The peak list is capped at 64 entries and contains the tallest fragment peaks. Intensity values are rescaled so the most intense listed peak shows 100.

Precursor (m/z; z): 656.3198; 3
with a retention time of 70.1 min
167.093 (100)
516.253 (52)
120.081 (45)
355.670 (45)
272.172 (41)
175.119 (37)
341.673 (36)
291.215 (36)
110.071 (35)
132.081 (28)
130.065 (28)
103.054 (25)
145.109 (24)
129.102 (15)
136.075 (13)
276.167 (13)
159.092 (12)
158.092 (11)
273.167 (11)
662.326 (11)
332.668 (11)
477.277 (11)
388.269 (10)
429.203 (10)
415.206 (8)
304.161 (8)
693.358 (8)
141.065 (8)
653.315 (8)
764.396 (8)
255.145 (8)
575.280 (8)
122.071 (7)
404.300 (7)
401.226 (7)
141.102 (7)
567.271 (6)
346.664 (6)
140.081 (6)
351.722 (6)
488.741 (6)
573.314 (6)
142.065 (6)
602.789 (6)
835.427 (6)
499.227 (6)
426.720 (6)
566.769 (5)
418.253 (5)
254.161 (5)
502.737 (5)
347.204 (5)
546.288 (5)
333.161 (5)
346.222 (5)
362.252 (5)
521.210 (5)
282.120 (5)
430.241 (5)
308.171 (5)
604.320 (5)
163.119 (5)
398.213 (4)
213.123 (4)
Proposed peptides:
- [+144.1021]-QQDH[+57.0215]FFQAAFLEER - medium, 75%
Peak identities:
110.071 → Imm-H
120.081 → Imm-F
145.109 → cleaved tag
158.092 → y1-NH3
175.119 → y1
273.167 → b1
304.161 → y2
346.664 → b4-H2O(2+)
355.670 → b4(2+)
401.226 → b2
429.203 → b5(2+)
499.227 → b3-NH3
502.737 → b6(2+)
516.253 → b3
546.288 → y4
566.769 → b7(2+)
567.271 → b7(2+) isotope
693.358 → y5
764.396 → y6
835.427 → y7

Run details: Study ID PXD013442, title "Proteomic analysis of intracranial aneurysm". Organism(s): Homo sapiens. Sample conditions: material: brain vessel tissue; groups in itraq mix: control and three intracranial aneurysm subgroups (pooled). Digestion was done with trypsin. Instrument = LTQ Orbitrap; fragmentation = HCD.